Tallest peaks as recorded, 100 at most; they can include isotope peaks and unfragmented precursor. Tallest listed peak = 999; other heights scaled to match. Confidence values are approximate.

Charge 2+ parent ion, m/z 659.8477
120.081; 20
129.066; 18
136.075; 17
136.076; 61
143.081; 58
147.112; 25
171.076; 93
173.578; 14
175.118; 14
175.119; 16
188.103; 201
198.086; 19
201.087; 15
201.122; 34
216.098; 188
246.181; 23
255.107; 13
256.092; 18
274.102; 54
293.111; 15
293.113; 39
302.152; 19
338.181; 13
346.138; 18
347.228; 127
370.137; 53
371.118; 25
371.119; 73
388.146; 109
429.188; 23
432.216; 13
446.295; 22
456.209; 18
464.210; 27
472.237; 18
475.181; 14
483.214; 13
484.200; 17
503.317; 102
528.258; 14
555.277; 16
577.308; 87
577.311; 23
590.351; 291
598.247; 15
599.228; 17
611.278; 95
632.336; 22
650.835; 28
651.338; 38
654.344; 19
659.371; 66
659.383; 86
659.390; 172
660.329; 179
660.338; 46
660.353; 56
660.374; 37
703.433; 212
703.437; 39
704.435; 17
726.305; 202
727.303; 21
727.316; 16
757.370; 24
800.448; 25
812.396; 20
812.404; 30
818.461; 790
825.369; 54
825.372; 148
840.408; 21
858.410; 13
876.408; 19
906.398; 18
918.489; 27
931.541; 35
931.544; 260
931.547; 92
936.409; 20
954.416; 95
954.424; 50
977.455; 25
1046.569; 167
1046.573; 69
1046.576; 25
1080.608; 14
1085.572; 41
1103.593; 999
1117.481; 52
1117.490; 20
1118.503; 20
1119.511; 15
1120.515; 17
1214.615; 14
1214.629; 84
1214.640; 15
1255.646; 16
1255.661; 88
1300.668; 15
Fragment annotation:
ion	m/z
y11	1103.59
y8	818.46
y6	590.35
y7	703.43
a2	188.10
b2	216.10
y3	347.23
b4	388.15
y5	503.32
y9	931.55
b4-NH3	371.12
y10	1046.57
int TGD	274.10
b4-H2O	370.14
y11-H2O	1085.57
parent-NH3++	651.34
int LS	201.12
parent-H2O++	650.84
y8-H2O	800.45
y1	147.11
y2	246.18
y4	446.30
b2-H2O	198.09
b3-NH3	256.09
y7 isotope	704.44
b5-NH3	484.20
b6-NH3	599.23
b6-H2O	598.25
b3-H2O	255.11
Peptide call: NTGDIDLSGVTVK
Estimated confidence: 99%
Not ruled out: nothing close
Modified residues: none; Theoretical neutral mass: 1317.6776 Da; Error: +2.5 ppm; Intensity explained: 54%; Bond coverage: 11 of 12; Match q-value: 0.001; Observed mass: 1317.681 Da; Residues whose order the peaks leave open: N1-T2

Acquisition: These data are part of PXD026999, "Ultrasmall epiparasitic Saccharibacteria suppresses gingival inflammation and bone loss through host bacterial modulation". Source organism: Schaalia odontolytica. Sample details: material: cell wall; medium: brain heart infusion (BHI) broth; time: 24 h growth; extract: mutanolysin-released cell wall proteins. Cleaved with trypsin. Tandem mass spectra were obtained on Orbitrap Fusion.